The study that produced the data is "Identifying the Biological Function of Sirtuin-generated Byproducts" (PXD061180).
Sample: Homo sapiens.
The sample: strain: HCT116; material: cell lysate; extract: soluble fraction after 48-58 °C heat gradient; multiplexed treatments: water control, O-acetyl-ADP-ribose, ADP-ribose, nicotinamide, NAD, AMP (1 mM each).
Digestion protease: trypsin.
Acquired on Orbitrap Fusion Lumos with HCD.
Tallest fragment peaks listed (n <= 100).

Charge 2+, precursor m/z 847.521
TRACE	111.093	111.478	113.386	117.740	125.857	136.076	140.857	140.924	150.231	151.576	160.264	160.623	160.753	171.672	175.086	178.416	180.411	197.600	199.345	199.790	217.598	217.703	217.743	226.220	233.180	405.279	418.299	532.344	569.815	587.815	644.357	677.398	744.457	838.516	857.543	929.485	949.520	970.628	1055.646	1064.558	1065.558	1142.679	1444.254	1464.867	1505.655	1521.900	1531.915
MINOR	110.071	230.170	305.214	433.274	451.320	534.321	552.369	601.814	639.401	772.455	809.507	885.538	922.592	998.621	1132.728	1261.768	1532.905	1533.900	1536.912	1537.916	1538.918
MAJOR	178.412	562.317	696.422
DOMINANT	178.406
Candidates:
#1 [TMTpro]-QEPLLIGSTK[TMTpro]: 99%
Modifications: a TMTpro tag on the N-terminus and a TMTpro tag on K10 | Chemical formula: C64[13C]14H134N14[15N]4O22 | Bonds covered: 8 of 9 | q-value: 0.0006 | Measured neutral mass: 1693.027 Da | Order taken from the database: P3-L4
Annotated peaks:
b2 562.32
y4 696.42
y8 1132.73
b5 885.54
b1 433.27
b6 998.62
y5 809.51
b4 772.46
y1 451.32
y6 922.59
intact tag 305.21
y9 1261.77
a2 534.32
y2 552.37
y3 639.40
a1 405.28
precursor-H2O++ 838.52
a5 857.54
b8 1142.68
a6 970.63
b7 1055.65
a4 744.46